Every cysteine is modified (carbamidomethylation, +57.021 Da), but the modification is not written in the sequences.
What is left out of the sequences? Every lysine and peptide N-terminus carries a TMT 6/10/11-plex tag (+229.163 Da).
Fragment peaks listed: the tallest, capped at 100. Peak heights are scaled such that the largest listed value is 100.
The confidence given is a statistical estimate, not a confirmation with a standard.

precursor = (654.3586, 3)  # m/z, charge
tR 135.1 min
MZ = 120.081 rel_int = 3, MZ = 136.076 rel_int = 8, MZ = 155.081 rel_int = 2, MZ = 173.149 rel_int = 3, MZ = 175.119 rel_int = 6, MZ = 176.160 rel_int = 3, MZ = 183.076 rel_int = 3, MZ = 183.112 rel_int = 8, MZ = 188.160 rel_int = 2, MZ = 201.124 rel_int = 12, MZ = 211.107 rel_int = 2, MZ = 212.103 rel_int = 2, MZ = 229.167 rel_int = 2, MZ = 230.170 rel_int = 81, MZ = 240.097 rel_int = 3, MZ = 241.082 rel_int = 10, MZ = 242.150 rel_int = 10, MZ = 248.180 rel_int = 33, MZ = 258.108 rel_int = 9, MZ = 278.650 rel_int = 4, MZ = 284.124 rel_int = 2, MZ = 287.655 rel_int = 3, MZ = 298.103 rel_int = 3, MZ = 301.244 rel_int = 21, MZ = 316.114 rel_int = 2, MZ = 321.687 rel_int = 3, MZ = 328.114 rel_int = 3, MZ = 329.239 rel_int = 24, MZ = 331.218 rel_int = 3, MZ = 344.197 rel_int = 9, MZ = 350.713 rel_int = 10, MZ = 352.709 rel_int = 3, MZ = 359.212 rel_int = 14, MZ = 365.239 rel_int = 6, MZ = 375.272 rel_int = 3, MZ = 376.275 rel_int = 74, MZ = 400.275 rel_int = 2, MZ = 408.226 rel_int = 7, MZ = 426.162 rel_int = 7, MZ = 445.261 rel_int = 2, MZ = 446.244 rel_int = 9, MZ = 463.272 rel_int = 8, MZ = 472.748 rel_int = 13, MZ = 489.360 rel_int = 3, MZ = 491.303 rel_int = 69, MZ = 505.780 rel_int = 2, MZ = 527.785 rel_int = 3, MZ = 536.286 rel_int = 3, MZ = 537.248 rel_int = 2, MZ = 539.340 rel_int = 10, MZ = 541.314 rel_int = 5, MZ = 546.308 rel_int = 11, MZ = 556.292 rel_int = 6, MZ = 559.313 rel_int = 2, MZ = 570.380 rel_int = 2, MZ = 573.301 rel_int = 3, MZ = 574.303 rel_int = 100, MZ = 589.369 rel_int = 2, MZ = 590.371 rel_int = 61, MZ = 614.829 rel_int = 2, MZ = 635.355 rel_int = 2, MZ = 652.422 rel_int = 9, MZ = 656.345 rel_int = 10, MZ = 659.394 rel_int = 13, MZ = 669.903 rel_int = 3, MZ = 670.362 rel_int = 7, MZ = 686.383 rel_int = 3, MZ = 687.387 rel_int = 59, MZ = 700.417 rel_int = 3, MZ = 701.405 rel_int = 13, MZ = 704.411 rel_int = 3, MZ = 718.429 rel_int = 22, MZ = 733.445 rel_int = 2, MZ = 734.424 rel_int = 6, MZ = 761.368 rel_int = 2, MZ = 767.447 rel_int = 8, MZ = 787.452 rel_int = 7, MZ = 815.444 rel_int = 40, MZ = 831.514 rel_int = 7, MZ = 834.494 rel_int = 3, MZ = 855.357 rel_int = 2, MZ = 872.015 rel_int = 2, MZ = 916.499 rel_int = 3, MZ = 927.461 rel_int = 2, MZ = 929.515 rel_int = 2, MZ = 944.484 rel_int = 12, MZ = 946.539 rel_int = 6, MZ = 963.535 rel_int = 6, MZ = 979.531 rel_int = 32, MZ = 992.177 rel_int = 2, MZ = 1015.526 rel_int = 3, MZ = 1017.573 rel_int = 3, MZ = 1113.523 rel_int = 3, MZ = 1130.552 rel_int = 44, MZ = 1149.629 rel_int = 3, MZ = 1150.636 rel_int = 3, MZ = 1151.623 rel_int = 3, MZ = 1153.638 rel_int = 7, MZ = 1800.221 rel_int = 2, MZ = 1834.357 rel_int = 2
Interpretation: ESQLQEADLQVDK
How sure: almost certain
Calculated monoisotopic mass: 1960.0519 Da
Precursor mass error: +1.1 ppm
Bond coverage: 12 of 12
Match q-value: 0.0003
Protein's organism: Homo sapiens
Residues the ladder does not order: none
Peak annotations: y1 = 376.275 | y2 = 491.303 | y3 = 590.371 | y4 = 718.429 | y5 = 831.514 | y6 = 946.539 | y7 = 1017.573 | b1 = 359.212 | b2 = 446.244 | b3 = 574.303 | b4 = 687.387 | b5 = 815.444 | b6 = 944.484 | b7 = 1015.526 | b8 = 1130.552 | y4-H2O = 700.417 | y4-NH3 = 701.405 | y4-H2O++ = 350.713 | y6-NH3 = 929.515 | b3-H2O = 556.292 | b4-NH3 = 670.362 | b6-NH3 = 927.461 | b8-NH3 = 1113.523 | a1 = 331.218 | a3 = 546.308 | a4 = 659.394 | a5 = 787.452 | a6 = 916.499 | int QE-H2O = 240.097 | int QL = 242.150 | int QE = 258.108 | int EAD-H2O = 298.103 | int EAD = 316.114 | whole tag = 230.170

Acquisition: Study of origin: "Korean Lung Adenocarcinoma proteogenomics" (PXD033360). Taxon: Homo sapiens. Sample conditions: material: lung tissue; clinical group: never-smoker lung adenocarcinoma without EGFR or ALK alteration; extract: tryptic peptides, high-pH reversed-phase fraction, global proteome; fraction: 14. Digestion of the proteins employed trypsin. Instrument: Q Exactive; fragmentation: HCD.